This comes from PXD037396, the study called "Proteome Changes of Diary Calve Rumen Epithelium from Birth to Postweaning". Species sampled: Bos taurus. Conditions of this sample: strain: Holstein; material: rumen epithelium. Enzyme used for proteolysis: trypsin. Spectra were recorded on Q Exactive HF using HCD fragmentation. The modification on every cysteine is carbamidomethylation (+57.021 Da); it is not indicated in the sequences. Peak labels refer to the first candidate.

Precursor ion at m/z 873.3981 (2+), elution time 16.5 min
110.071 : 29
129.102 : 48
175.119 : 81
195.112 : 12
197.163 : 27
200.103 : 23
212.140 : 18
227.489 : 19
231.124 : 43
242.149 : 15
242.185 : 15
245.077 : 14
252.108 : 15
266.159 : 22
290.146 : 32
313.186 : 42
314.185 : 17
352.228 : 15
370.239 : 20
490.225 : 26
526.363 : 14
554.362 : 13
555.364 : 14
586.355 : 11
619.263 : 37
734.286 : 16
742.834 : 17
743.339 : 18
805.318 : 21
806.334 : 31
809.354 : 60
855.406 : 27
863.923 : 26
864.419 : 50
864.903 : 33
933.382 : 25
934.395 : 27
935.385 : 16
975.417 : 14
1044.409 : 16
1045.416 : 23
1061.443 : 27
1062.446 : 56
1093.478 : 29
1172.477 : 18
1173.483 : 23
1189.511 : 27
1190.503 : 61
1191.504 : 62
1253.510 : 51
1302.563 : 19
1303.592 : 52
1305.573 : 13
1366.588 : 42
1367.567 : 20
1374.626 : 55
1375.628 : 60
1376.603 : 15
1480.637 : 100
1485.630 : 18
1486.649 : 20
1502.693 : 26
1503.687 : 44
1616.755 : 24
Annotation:
175.12 → y1+
1093.48 → y9+
1253.51 → y10+
1366.59 → y11+
1480.64 → y12+
809.35 → y13++
266.16 → b2+
110.07 → Imm-H
Sequence: KHNLCGETEEEMIR
How sure: probable
Other contenders: none in contention
Modifications: only the fixed ones; Elemental formula: C70H116N22O26S2; Mass error: -3.2 ppm; Matched intensity: 22%; Backbone bonds with an ion: 6 of 13; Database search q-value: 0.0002; Order taken from the database: G6-I13